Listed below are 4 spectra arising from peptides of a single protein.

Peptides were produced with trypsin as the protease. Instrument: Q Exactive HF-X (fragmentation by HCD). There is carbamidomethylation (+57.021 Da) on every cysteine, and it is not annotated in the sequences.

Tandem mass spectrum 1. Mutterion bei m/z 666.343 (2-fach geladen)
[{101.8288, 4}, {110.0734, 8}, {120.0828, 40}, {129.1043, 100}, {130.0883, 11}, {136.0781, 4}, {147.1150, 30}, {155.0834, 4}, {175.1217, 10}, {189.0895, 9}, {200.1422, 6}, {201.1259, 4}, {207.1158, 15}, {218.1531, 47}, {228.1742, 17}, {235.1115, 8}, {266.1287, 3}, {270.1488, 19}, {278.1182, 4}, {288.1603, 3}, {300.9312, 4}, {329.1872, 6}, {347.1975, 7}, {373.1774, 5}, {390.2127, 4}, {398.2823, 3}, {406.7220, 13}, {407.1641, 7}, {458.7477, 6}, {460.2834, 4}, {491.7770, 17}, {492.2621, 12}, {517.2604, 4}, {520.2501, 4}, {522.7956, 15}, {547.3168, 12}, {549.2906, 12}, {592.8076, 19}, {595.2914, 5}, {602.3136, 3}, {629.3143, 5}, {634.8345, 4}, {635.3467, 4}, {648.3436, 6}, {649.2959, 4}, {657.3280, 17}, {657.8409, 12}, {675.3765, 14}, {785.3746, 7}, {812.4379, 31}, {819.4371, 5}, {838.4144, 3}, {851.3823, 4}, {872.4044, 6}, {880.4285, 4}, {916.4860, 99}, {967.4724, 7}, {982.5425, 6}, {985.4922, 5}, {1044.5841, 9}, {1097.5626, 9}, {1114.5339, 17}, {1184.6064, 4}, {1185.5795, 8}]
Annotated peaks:
- 147.12: y1
- 218.15: y2
- 347.20: y3
- 460.28: y4
- 547.32: y5
- 675.38: y6
- 812.44: y7
- 406.72: y7++
- 982.54: y9
- 491.78: y9++
- 549.29: y10++
- 1184.61: y11
- 592.81: y11++
- 235.11: b2
- 407.16: b4
- 520.25: b5
- 785.37: b7
- 872.40: b8
- 985.49: b9
- 1114.53: b10
- 1185.58: b11
- 129.10: y1-H2O
- 130.09: y1-NH3
- 200.14: y2-H2O
- 201.13: y2-NH3
- 329.19: y3-H2O
- 967.47: b9-H2O
- 207.12: a2
- 266.13: int HQ
- 373.18: int SDGL
- 110.07: imm H
- 120.08: imm F
Best candidate: FSDGLHQSLEAK
Reliability: firm, 99%

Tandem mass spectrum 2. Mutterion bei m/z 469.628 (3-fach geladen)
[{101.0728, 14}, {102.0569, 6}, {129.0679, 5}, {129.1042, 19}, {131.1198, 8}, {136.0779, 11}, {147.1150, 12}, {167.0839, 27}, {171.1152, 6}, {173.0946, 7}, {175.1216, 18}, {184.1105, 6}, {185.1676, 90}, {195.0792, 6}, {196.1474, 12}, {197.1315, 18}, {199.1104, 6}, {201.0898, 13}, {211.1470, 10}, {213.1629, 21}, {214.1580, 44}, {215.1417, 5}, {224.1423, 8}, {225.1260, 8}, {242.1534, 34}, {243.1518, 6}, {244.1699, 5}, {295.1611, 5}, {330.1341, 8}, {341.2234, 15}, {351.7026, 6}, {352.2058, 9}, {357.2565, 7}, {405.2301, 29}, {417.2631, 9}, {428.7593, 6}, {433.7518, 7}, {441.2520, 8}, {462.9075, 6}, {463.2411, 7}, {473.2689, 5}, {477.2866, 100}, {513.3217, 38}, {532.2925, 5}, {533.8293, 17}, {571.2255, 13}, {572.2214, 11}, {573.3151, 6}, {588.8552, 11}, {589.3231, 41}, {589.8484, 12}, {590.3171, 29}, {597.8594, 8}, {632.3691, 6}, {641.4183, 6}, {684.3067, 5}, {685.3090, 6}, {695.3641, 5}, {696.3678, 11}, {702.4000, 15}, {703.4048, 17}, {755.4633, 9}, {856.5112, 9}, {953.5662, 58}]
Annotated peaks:
- 175.12: y1
- 513.32: y4
- 641.42: y5
- 755.46: y6
- 856.51: y7
- 428.76: y7++
- 953.57: y8
- 477.29: y8++
- 533.83: y9++
- 597.86: y10++
- 213.16: b2
- 341.22: b3
- 588.86: y10-H2O++
- 185.17: a2
- 171.12: int PT-CO
- 199.11: int PT
- 211.15: int IP
- 214.16: int IQ-CO
- 242.15: int IQ
- 441.25: int PTNK
- 101.07: imm Q
Best candidate: VIQIPTNKPIQR
Reliability: firm, 99%

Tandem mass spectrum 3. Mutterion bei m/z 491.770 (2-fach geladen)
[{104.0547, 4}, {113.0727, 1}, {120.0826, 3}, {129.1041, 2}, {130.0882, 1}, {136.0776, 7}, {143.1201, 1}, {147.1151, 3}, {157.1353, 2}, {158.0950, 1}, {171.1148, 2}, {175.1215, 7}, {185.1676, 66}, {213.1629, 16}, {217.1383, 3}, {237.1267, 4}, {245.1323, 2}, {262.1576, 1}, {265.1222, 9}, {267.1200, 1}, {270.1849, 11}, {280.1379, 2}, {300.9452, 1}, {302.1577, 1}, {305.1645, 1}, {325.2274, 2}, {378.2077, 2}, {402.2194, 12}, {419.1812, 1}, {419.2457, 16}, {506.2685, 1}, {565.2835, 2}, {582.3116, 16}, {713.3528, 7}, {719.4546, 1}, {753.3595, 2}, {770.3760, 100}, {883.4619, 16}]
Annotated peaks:
- 175.12: y1
- 419.25: y3
- 582.31: y4
- 713.35: y5
- 770.38: y6
- 883.46: y7
- 213.16: b2
- 270.18: b3
- 158.10: y1-NH3
- 305.16: y2-NH3
- 402.22: y3-NH3
- 565.28: y4-NH3
- 185.17: a2
- 143.12: int LG-CO
- 171.11: int LG
- 217.14: int PF-CO
- 245.13: int PF
- 302.16: int LGM
- 104.05: imm M
- 120.08: imm F
- 136.08: imm Y
Best candidate: VLGMYPFR
Reliability: firm, 99%

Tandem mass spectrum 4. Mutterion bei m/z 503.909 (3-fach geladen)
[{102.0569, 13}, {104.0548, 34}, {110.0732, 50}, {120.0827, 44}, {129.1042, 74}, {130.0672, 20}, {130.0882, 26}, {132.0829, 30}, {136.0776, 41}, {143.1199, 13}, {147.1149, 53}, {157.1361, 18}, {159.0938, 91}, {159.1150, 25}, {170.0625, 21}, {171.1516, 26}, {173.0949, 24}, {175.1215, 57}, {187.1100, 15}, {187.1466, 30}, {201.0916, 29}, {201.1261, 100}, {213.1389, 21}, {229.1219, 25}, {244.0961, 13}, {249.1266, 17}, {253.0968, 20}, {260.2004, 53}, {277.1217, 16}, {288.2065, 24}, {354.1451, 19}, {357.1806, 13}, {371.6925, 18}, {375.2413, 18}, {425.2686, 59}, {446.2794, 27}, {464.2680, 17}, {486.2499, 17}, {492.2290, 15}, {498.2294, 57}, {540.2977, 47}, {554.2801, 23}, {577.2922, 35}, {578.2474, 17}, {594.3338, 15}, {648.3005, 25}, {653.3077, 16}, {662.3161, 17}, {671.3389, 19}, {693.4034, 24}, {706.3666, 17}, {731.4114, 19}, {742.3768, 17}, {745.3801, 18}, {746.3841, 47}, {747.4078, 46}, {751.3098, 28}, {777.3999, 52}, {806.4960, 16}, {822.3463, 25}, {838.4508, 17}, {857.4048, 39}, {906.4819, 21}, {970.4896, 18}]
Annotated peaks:
- 175.12: y1
- 288.21: y2
- 425.27: y3
- 213.14: y3++
- 540.30: y4
- 671.34: y5
- 742.38: y6
- 371.69: y6++
- 857.40: y7
- 970.49: y8
- 554.28: y9++
- 662.32: y11++
- 653.31: b5
- 498.23: precursor-NH3+++
- 354.15: int TDH
- 104.05: imm M
- 110.07: imm H
- 159.09: imm W
Best candidate: WTDHIDAMDHLR
Reliability: firm, 99%

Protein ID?
Protein translocase subunit SecA (secA, A0A2X0R1Y7, Brochothrix thermosphacta).

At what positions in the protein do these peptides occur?
VLGMYPFR (76-83), FSDGLHQSLEAK (328-339), VIQIPTNKPIQR (388-399), WTDHIDAMDHLR (722-733).

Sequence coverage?
covered=44; length=836 residues; coverage=5%